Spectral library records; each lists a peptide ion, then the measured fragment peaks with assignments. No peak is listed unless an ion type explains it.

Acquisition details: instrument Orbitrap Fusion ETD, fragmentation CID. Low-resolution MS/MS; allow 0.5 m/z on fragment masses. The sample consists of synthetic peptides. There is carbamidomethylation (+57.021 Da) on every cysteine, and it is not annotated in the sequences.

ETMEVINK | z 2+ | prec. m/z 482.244
203.1 15 a2
231.0 39 b2
243.1 4 y2-H2O
261.1 10 y2
362.0 4 b3
367.1 3 y6 2+
374.2 11 y3
375.2 2 y3 isotope
491.0 2 b4
572.2 5 b5-H2O
590.2 5 b5
591.2 1 b5 isotope
602.3 16 y5
603.3 4 y5 isotope
685.2 4 b6-H2O
703.3 5 b6
733.3 100 y6
734.3 25 y6 isotope
817.3 3 b7
818.3 2 b7 isotope
Assignment confidence: 98%

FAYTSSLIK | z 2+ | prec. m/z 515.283
191.1 17 a2
219.0 27 b2
260.1 1 y2
382.1 8 b3
383.1 1 b3 isotope
397.3 2 y7-H2O 2+
406.3 10 y7 2+
460.2 4 y4
483.2 5 b4
484.2 1 b4 isotope
506.2 32 p-H2O 2+
547.3 13 y5
548.2 2 y5 isotope
648.3 29 y6
649.4 7 y6 isotope
793.4 3 y7-H2O
811.4 100 y7
812.4 27 y7 isotope
882.4 7 y8
883.4 6 b8
884.4 1 b8 isotope
Assignment confidence: 99%